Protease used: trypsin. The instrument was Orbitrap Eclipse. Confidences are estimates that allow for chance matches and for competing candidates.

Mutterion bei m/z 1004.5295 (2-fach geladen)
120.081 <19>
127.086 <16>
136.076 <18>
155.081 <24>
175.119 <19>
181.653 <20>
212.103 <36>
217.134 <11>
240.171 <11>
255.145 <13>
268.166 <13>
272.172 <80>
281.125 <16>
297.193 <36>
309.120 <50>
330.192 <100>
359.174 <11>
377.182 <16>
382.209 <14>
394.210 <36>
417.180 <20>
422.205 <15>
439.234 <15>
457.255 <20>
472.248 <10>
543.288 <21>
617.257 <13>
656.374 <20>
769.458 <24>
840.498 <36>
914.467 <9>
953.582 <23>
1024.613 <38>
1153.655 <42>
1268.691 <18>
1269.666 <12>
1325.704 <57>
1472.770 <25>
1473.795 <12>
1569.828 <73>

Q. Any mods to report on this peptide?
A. No reportable modification.

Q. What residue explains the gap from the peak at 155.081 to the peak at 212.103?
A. Subtraction gives 57.022, which matches the residue mass of glycine (G) (57.021).

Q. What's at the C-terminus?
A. R, arginine.

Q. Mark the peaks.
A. 175.119 [y(1)], 272.172 [y(2)], 472.248 [y(4)], 543.288 [y(5)], 656.374 [y(6)], 769.458 [y(7)], 840.498 [y(8)], 953.582 [y(9)], 1024.613 [y(10)], 1153.655 [y(11)], 1268.691 [y(12)], 1325.704 [y(13)], 1472.770 [y(14)], 1569.828 [y(15)], 155.081 [b(2)], 212.103 [b(3)], 439.234 [b(5)], 255.145 [y(2)-17], 422.205 [b(5)-17], 127.086 [a(2)], 268.166 [internal PGL], 359.174 [internal NPF], 382.209 [internal PGLN], 417.180 [internal PFGD], 617.257 [internal PFGDEA], 120.081 [F immonium]

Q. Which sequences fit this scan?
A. GPGLNPFGDEALALLAAEPR
Assignment confidence: high

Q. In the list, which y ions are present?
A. y1, y2, y4, y5, y6, y7, y8, y9, y10, y11, y12, y13, y14 and y15.

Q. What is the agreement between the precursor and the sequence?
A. Against the calculated m/z of 1004.5285, the error is +0.9 ppm.

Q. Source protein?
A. Conserved protein (Rv1025, P96375), residues 125 to 144.

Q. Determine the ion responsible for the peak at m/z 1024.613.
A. The signal at m/z 1024.613 corresponds to y(10), namely the last 10 residues (ALALLAAEPR), charge 1+.